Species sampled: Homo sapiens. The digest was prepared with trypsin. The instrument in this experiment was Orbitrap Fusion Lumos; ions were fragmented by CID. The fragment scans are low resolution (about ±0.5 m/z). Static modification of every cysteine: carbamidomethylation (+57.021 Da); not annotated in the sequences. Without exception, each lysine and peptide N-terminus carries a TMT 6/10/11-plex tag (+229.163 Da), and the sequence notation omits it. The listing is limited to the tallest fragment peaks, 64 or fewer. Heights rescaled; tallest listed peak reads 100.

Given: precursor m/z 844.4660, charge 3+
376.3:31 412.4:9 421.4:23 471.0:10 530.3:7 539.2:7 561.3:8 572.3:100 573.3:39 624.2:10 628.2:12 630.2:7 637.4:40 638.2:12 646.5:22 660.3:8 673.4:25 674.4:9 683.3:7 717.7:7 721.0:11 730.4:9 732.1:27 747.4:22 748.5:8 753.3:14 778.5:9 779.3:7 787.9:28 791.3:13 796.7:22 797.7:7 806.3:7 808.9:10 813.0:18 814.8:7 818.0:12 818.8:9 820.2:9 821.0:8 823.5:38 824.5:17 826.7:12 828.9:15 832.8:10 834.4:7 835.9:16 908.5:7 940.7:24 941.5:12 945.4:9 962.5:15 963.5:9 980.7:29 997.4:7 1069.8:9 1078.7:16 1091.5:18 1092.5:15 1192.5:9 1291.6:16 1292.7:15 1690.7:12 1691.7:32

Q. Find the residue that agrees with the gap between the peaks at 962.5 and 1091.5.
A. Between the peaks lies a gap of 129.0, matching glutamate (E), for which the residue mass is 129.0.

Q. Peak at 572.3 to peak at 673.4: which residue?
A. The gap comes to 101.1. The residue that fits is threonine (T), residue mass 101.0.

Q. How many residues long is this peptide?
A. Residues: 21.

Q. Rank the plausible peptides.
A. SLMSVSGAETVNGEVPATPVK
Probability correct: 99%

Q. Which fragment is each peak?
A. 376.3 (y1 +K) | 572.3 (y3 +PV) | 673.4 (y4 +T) | 421.4 (y6++ +PA) | 940.7 (y7 +V) | 471.0 (y7++) | 721.0 (y12++) | 821.0 (y14++ +AE) | 561.3 (b3 +SLM) | 747.4 (b5 +SV) | 834.4 (b6 +S) | 962.5 (b8 +GA) | 1091.5 (b9 +E) | 1192.5 (b10 +T) | 1291.6 (b11 +V) | 646.5 (b11++) | 732.1 (b13++ +NG) | 796.7 (b14++ +E) | 1690.7 (b15 +V) | 980.7 (b18++ +PAT) | 1078.7 (b20++ +PV) | 823.5 (y6-H2O) | 630.2 (b4-H2O) | 637.4 (b11-H2O++) | 806.3 (a6) | 1069.8 (b20-H2O++ or y8) | 573.3 (y3 iso1) | 674.4 (y4 iso1) | 748.5 (b5 iso1) | 824.5 (y6-H2O iso1) | 941.5 (y7 iso1) | 963.5 (b8 iso1) | 1092.5 (b9 iso1) | 1292.7 (b11 iso1)

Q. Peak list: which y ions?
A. y1, y3, y4, y6, y7, y12 and y14.